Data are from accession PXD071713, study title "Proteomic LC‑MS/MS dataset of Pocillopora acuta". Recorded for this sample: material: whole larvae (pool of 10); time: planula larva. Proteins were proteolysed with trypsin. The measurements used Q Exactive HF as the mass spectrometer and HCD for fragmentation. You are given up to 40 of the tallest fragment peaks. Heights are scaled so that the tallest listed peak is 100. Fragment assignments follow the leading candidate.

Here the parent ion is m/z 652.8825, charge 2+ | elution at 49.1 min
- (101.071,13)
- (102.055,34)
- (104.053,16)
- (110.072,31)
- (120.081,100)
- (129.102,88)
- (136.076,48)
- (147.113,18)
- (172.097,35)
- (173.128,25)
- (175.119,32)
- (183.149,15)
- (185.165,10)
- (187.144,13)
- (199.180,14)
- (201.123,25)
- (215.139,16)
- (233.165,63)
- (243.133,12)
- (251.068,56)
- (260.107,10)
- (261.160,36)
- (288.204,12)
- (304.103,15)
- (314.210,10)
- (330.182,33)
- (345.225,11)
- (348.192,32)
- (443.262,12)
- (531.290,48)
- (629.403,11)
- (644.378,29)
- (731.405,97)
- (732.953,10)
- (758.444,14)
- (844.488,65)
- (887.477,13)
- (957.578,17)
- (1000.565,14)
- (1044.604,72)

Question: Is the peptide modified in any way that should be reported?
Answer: No, there is none to report.

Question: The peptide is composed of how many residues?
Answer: The peptide has 12 residues.

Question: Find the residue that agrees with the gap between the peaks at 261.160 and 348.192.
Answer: Here the gap is 87.032, a match for serine (S) with its residue mass of 87.032.

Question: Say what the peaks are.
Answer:
102.055,immonium E
120.081,immonium F
173.128,internal SL-CO
175.119,y1+
201.123,internal SL
215.139,internal EI-CO
233.165,a2+
243.133,internal EI
261.160,b2+
314.210,internal SLL
330.182,b3-H2O+
345.225,y3+
348.192,b3+
443.262,b4-H2O+
531.290,y5+
644.378,y6+
731.405,y7+
844.488,y8+
957.578,y9+
1044.604,y10+

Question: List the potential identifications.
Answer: LFSLLSLGEIGR
Confidence: 0.99

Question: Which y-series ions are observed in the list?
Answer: y1, y3, y5, y6, y7, y8, y9 and y10.